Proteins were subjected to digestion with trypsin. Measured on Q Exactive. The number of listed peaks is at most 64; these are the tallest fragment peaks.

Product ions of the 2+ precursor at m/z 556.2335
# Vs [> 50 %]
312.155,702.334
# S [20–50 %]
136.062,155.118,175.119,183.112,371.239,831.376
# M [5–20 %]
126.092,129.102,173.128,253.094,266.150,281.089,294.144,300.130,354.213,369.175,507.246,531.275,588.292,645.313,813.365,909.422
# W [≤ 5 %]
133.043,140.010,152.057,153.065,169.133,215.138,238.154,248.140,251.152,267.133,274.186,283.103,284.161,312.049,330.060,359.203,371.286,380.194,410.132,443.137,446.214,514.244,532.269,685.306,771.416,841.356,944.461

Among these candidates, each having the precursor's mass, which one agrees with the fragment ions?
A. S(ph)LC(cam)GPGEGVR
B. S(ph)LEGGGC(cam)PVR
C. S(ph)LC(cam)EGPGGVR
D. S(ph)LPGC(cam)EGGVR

It's B: S(ph)LEGGGC(cam)PVR. Matched b and y ion counts: 5 for A, 11 for B, 5 for C and 5 for D.

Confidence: confident, 99%
Peak assignments:
175.119	y1
274.186	y2
371.239	y3
531.275	y4
588.292	y5
645.313	y6
702.334	y7
831.376	y8
944.461	y9
281.089	b2
410.132	b3
354.213	y3-NH3
514.244	y4-NH3
685.306	y7-NH3
813.365	y8-H2O
183.112	b2-H3PO4
312.155	b3-H3PO4
369.175	b4-H3PO4
140.010	a1
253.094	a2
507.246	prec-H3PO4 2+
133.043	C(cam) immonium